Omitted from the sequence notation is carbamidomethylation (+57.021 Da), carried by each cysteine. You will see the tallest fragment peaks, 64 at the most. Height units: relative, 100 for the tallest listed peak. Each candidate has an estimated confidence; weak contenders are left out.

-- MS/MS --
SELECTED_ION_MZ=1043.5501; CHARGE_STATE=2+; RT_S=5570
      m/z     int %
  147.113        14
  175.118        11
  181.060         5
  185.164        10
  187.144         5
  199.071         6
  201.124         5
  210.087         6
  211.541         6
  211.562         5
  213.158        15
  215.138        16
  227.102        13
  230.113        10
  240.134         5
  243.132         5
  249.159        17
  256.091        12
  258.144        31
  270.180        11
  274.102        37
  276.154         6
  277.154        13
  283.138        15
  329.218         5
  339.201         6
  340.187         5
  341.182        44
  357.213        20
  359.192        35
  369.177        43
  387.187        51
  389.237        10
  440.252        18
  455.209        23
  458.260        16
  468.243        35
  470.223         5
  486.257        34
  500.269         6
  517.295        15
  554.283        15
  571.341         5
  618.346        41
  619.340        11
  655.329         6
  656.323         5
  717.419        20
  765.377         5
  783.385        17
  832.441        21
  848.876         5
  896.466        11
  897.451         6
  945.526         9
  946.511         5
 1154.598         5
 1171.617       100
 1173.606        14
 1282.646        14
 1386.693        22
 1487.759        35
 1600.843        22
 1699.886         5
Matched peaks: y(1) (147.11); y(2) (276.15); y(3) (389.24); y(4) (517.30); y(5) (618.35); y(6) (717.42); y(7) (832.44); y(8) (945.53); y(10) (1171.62); y(12) (1386.69); y(13) (1487.76); y(14) (1600.84); y(15) (1699.89); b(3) (274.10); b(4) (387.19); b(5) (486.26); y(2)-H2O (258.14); y(4)-NH3 (500.27); y(10)-NH3 (1154.60); y(11)-NH3 (1282.65); b(2)-H2O (199.07); b(3)-H2O (256.09); b(4)-H2O (369.18); b(5)-H2O (468.24); a(4) (359.19); a(5) (458.26); LV-CO internal (185.16); IT-CO internal (187.14); VT internal (201.12); LV internal (213.16); IT internal (215.14); PE internal (227.10); TQ internal (230.11); EI internal (243.13); GLV internal (270.18); PEI internal (340.19); SGLV internal (357.21); PEID internal (455.21); PEIDV internal (554.28); PEIDVT internal (655.33)
First choice: ESGLVITSQPEIDVTQIEK
Match confidence: high, 99%
PTMs: none
Monoisotopic mass: 2085.0841 Da
Precursor mass error: +0.7 ppm
Intensity explained: 77%
Cleavages seen: 14 of 18
Neutral mass: 2085.086 Da
Order taken from the database: E1-G3, S8-Q9, P10-E11

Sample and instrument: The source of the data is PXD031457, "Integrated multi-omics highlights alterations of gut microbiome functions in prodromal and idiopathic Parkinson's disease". Experimental condition: organism: human gut metagenome; material: feces. Digestion protease: trypsin. Which instrument? Q Exactive HF.